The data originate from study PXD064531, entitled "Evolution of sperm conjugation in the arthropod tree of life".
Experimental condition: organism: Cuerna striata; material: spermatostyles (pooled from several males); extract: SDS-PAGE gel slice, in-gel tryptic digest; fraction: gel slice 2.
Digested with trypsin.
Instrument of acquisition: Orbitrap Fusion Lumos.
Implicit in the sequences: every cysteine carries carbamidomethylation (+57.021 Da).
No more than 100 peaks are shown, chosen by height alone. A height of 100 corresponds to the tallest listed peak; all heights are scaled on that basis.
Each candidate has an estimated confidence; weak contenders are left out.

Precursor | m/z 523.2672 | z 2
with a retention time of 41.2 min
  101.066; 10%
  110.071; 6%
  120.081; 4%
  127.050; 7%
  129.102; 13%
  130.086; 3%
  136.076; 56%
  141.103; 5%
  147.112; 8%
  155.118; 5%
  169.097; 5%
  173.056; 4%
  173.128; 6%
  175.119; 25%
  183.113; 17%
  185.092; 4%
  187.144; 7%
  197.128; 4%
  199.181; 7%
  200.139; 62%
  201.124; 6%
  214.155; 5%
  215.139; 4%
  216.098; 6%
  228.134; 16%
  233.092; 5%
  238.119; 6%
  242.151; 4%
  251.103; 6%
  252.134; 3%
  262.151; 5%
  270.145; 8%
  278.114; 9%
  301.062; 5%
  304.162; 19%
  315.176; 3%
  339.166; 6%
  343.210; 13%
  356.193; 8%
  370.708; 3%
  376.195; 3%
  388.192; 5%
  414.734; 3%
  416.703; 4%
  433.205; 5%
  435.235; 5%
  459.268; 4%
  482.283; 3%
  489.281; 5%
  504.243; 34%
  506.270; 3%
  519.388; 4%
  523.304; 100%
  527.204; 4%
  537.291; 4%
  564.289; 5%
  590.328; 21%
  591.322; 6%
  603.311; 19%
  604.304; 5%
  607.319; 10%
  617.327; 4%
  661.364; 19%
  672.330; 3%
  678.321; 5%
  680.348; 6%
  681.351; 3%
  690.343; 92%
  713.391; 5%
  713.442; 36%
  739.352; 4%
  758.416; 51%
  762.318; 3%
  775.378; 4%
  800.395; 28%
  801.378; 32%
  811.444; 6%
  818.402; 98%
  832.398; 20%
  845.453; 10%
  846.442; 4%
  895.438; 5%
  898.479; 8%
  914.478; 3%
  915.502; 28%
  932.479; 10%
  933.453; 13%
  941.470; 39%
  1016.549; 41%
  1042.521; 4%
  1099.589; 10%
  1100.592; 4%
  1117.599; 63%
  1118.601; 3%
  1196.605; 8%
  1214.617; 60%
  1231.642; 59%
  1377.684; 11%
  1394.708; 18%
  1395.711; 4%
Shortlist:
1. NLQSVAEER (99%)
PTMs: none | Elemental formula: C42H72N14O17 | Calculated mass: 1044.5200 Da | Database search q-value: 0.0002 | Measured neutral mass: 1044.520 Da
Explained peaks:
* 175.119 = y1+
* 200.139 = a2+
* 228.134 = b2+
* 304.162 = y2+
* 339.166 = b3-NH3+
* 356.193 = b3+
* 433.205 = y3+
* 504.243 = y4+
* 603.311 = y5+
* 672.330 = y6-H2O+
* 690.343 = y6+
* 800.395 = y7-H2O+
* 801.378 = y7-NH3+
* 818.402 = y7+
Further peaks fit a co-eluting peptide: LSSPATLNSR, charge 2, m/z 523.29; its peaks: b2+ 201.124, y2+ 262.151, y3+ 376.195, y4+ 489.281, y5+ 590.328, y6+ 661.364, y7+ 758.416, y8+ 845.453, y9+ 932.479